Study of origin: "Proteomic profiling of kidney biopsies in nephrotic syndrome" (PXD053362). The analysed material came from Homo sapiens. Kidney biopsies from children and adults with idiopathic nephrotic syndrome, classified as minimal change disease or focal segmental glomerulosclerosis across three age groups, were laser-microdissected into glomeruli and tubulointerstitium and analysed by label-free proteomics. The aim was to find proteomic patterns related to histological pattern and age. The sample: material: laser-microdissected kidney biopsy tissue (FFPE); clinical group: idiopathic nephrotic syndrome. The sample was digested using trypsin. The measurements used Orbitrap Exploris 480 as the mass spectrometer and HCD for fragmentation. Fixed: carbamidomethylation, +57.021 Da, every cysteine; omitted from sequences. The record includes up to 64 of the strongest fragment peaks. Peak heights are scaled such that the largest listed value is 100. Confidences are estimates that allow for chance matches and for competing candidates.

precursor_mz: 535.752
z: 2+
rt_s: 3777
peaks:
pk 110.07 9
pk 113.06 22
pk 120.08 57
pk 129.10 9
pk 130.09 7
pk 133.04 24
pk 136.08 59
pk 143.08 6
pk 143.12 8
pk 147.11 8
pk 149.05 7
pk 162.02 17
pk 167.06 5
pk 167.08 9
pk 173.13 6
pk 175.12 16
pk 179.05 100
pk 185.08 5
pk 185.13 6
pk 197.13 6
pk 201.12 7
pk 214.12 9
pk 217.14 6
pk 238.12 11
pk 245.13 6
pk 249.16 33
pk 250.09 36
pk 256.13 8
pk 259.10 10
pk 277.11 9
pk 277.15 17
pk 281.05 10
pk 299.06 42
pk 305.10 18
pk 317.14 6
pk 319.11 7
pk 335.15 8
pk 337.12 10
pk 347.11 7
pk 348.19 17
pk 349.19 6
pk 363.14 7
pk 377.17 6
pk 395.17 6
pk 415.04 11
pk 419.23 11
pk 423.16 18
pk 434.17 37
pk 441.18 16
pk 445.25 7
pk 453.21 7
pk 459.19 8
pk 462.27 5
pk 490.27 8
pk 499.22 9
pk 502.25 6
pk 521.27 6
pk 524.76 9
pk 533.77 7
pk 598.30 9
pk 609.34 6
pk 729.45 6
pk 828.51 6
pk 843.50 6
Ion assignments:
179.05	y(1)
250.09	y(2)
337.12	y(3)
434.17	y(4)
277.15	b(2)
348.19	b(3)
419.23	b(4)
490.27	b(5)
249.16	a(2)
462.27	a(5)
143.08	AA internal
185.13	LA internal
214.12	AAA internal
238.12	PSA-H2O internal
245.13	FP internal
256.13	PSA internal
120.08	F immonium
133.04	C(cam) immonium
136.08	Y immonium
Potential peptides: {"YLAAAFPSAC": "99%"}
Chemical formula: C49H71N11O14S; Share of listed intensity explained: 52%; Bond coverage: 8 of 9; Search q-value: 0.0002; From protein: Phosphoenolpyruvate carboxykinase, cytosolic [GTP] (PCK1, P35558); Location: 279-288; Species: Homo sapiens; Specificity: one end was not made by the enzyme; Stretches of unproven order: Y1-L2